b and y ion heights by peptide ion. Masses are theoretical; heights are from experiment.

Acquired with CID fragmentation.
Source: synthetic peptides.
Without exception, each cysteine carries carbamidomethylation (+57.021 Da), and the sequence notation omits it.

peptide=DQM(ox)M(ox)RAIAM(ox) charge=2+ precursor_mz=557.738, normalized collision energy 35
* MZ=166.053|INT=13.39 y1
* MZ=237.090|INT=54.20 y2
* MZ=244.093|INT=4.97 b2
* MZ=347.636|INT=0.12 b5^2+
* MZ=350.174|INT=7.87 y3
* MZ=383.155|INT=0.94 b6^2+
* MZ=391.128|INT=2.38 b3
* MZ=421.212|INT=3.55 y4
* MZ=436.195|INT=6.90 y7^2+
* MZ=439.697|INT=3.55 b7^2+
* MZ=475.215|INT=17.65 b8^2+
* MZ=500.225|INT=5.39 y8^2+
* MZ=538.164|INT=2.31 b4
* MZ=577.313|INT=4.40 y5
* MZ=694.265|INT=4.55 b5
* MZ=724.348|INT=6.51 y6
* MZ=765.302|INT=12.82 b6
* MZ=871.383|INT=9.91 y7
* MZ=878.386|INT=100.00 b7
* MZ=949.423|INT=53.37 b8
* MZ=999.442|INT=0.04 y8

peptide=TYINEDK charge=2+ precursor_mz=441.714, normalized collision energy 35
* MZ=147.113|INT=4.31 y1
* MZ=253.116|INT=1.24 y4^2+
* MZ=262.140|INT=6.22 y2
* MZ=265.118|INT=38.82 b2
* MZ=309.658|INT=1.92 y5^2+
* MZ=378.202|INT=11.96 b3
* MZ=391.182|INT=6.79 y3
* MZ=391.190|INT=6.79 y6^2+
* MZ=492.245|INT=3.34 b4
* MZ=505.225|INT=21.23 y4
* MZ=618.309|INT=100.00 y5
* MZ=621.288|INT=13.07 b5
* MZ=736.315|INT=7.97 b6
* MZ=781.373|INT=2.12 y6

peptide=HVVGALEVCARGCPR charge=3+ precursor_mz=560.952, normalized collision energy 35
* MZ=175.119|INT=0.35 y1
* MZ=197.116|INT=0.12 b4^2+
* MZ=232.634|INT=0.08 b5^2+
* MZ=237.135|INT=10.75 b2
* MZ=245.116|INT=0.17 y4^2+
* MZ=272.172|INT=0.64 y2
* MZ=289.176|INT=0.14 b6^2+
* MZ=323.166|INT=0.75 y5^2+
* MZ=336.203|INT=1.69 b3
* MZ=358.685|INT=0.32 y6^2+
* MZ=393.224|INT=0.43 b4
* MZ=403.232|INT=0.17 b8^2+
* MZ=432.202|INT=0.89 y3
* MZ=438.700|INT=0.54 y7^2+
* MZ=464.262|INT=0.84 b5
* MZ=483.247|INT=0.29 b9^2+
* MZ=488.234|INT=6.17 y8^2+
* MZ=489.224|INT=1.27 y4
* MZ=552.755|INT=2.45 y9^2+
* MZ=577.346|INT=0.39 b6
* MZ=609.298|INT=1.16 y10^2+
* MZ=625.327|INT=0.21 b12^2+
* MZ=644.816|INT=2.31 y11^2+
* MZ=645.325|INT=2.31 y5
* MZ=673.327|INT=10.83 y12^2+
* MZ=705.342|INT=0.72 b13^2+
* MZ=706.388|INT=1.75 b7
* MZ=716.362|INT=0.52 y6
* MZ=722.861|INT=100.00 y13^2+
* MZ=772.395|INT=17.93 y14^2+
* MZ=805.457|INT=0.35 b8
* MZ=876.393|INT=0.14 y7
* MZ=965.487|INT=0.18 b9
* MZ=975.461|INT=0.47 y8
* MZ=1036.524|INT=0.02 b10
* MZ=1288.625|INT=0.02 y11